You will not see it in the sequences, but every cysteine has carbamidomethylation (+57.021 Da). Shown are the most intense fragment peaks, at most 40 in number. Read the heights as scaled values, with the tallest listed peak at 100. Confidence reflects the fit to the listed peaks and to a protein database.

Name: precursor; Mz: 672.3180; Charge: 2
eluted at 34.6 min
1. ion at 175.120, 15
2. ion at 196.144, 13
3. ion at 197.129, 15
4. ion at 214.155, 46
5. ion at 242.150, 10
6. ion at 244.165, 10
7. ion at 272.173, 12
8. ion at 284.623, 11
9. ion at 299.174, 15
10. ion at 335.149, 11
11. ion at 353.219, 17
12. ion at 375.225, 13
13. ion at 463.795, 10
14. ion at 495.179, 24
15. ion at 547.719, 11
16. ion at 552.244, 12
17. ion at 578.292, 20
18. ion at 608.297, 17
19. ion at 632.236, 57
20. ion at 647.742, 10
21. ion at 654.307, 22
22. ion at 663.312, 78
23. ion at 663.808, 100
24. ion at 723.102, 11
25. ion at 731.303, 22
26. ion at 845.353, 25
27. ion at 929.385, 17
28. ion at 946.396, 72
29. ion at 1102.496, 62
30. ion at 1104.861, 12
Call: QLGVTNVHCCR (very strong)
PTMs: only the fixed ones
Formula: C53H90N20O17S2
Theoretical neutral mass: 1342.6234 Da
Precursor error: -1.5 ppm
Backbone bonds with an ion: 10 of 10
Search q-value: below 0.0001
Stretches of unproven order: none
Peaks accounted for: 175.120 y1 | 214.155 a2 | 242.150 b2 | 299.174 b3 | 335.149 y2 | 495.179 y3 | 608.297 y10(2+) | 632.236 y4 | 663.312 parent-18(2+) | 663.808 parent-17(2+) | 731.303 y5 | 845.353 y6 | 929.385 y7-17 | 946.396 y7 | 1102.496 y9

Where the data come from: The sample under study is from Aquifex aeolicus. Recorded for this sample: strain: VF5; material: cells; medium: SME mineral medium with H2/CO2 and thiosulfate; time: late exponential phase; extract: soluble fraction. Enzymatic digestion was performed using trypsin. Acquisition details: instrument Q Exactive, fragmentation HCD.